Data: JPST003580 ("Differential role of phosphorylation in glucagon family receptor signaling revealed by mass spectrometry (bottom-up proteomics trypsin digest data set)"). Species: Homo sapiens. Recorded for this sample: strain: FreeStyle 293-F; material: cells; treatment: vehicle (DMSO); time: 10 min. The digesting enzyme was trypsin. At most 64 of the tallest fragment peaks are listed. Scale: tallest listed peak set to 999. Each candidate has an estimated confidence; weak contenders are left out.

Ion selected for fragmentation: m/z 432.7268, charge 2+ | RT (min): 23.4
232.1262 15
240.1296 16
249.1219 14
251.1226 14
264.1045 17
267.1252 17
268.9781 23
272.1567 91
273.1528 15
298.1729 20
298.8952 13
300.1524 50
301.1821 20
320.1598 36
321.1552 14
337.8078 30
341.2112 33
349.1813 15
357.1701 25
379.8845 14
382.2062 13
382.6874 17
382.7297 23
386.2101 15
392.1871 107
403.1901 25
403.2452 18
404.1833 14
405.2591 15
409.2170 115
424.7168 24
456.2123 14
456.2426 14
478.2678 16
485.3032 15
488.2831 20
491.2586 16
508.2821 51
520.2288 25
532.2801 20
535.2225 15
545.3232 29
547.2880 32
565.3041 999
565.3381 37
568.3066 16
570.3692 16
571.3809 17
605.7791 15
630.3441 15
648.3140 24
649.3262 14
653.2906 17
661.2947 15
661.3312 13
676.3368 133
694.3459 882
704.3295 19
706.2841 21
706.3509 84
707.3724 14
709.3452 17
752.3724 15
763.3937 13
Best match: (+57.02)-IEGVYAR (very likely, 85%)
Elemental formula: C38H61N11O12
Precursor error: -12.8 ppm
Explained intensity: 71%
Cleavages seen: 4 of 6
Protein: Large ribosomal subunit protein eL33 (RPL35A, P18077)
Position in protein: 30-36
Neutral mass: 863.439 Da
Fragment matches:
mz,ion
409.2170,y3 +YAR
508.2821,y4 +V
565.3041,y5 +G
694.3459,y6 +E
300.1524,b2 +(+57.02)-IE
357.1701,b3 +G
456.2426,b4 +V
392.1871,y3-NH3
491.2586,y4-NH3
676.3368,y6-H2O
272.1567,a2
320.1598,GVY internal